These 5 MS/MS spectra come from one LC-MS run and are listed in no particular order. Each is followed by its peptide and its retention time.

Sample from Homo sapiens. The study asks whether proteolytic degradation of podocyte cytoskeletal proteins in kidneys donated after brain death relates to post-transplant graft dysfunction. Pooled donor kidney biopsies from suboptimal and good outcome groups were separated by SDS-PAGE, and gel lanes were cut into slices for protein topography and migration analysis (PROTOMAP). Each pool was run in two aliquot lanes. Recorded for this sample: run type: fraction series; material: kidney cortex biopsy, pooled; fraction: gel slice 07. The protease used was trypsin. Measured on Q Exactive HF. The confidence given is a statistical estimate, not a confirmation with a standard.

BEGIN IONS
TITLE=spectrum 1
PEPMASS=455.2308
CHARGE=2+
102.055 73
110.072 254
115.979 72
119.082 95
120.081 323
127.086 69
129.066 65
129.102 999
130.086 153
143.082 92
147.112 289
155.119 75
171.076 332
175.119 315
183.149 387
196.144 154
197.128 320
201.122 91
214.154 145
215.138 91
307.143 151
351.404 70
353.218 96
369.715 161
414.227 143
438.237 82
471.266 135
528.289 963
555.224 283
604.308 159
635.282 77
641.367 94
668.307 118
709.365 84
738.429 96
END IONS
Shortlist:
#1 QILTM[Oxidation]C[Carbamidomethyl]K: confident, 98%
Peak annotations: 129.102 (y1-18), 130.086 (y1-17), 147.112 (y1), 214.154 (a2), 307.143 (y2), 555.224 (y4), 604.308 (y5-64), 668.307 (y5)
Retention time: 26.1 min

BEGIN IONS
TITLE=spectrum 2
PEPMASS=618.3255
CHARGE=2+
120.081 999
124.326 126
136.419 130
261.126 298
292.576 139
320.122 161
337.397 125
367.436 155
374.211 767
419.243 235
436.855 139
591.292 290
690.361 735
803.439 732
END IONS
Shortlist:
#1 GDFILVGDLMR: confident, 99%
Peak annotations: 120.081 (imm. F), 320.122 (b3), 419.243 (y3), 591.292 (y5), 690.361 (y6), 803.439 (y7)
Retention time: 65.8 min

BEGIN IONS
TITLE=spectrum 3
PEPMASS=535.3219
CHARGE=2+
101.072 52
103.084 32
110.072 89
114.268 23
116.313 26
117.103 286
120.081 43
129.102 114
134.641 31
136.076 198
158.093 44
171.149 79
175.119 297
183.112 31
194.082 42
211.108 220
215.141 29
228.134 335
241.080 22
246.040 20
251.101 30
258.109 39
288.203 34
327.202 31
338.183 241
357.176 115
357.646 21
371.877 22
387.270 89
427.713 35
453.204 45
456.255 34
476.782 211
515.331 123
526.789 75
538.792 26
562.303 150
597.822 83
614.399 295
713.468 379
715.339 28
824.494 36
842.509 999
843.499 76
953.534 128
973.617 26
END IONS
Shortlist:
#1 VQEVVQVLR: confident, 99%
Peak annotations: 101.072 (imm. Q), 158.093 (y1-17), 175.119 (y1), 211.108 (b2-17), 228.134 (b2), 258.109 (internal QE), 288.203 (y2), 327.202 (internal VVQ), 357.176 (b3), 387.270 (y3), 476.782 (y8-18^2+), 515.331 (y4), 614.399 (y5), 713.468 (y6), 824.494 (y7-18), 842.509 (y7), 953.534 (y8-17)
Retention time: 41.7 min

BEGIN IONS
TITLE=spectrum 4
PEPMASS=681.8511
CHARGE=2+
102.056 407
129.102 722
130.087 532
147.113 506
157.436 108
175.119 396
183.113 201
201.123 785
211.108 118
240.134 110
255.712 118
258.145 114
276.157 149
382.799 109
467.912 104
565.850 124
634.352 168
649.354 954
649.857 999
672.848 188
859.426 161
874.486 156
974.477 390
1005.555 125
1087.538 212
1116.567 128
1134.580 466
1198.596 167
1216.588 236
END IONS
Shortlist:
#1 EVEMLRSELEK: confident, 99%
Peak annotations: 102.056 (a1), 129.102 (y1-18), 130.087 (y1-17), 147.113 (y1), 201.123 (a2), 211.108 (b2-18), 258.145 (y2-18), 276.157 (y2), 672.848 (parent-18^2+), 874.486 (y7), 974.477 (b8), 1005.555 (y8), 1087.538 (b9), 1116.567 (y9-18), 1134.580 (y9), 1198.596 (b10-18), 1216.588 (b10)
Retention time: 38.7 min

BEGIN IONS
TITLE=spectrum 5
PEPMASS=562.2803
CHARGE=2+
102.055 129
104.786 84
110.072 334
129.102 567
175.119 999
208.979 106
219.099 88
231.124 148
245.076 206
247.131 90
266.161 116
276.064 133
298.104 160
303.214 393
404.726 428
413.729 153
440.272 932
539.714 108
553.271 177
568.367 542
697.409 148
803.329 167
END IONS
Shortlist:
#1 [Gln->pyro-Glu]-QADEEKHKR: confident, 99%
Peak annotations: 102.055 (imm. E), 110.072 (imm. H), 175.119 (y1), 245.076 (internal DE), 266.161 (internal KH), 298.104 (b3), 303.214 (y2), 404.726 (y6-18^2+), 413.729 (y6^2+), 440.272 (y3), 553.271 (parent-18^2+), 568.367 (y4), 697.409 (y5), 803.329 (b7-18)
Retention time: 17.4 min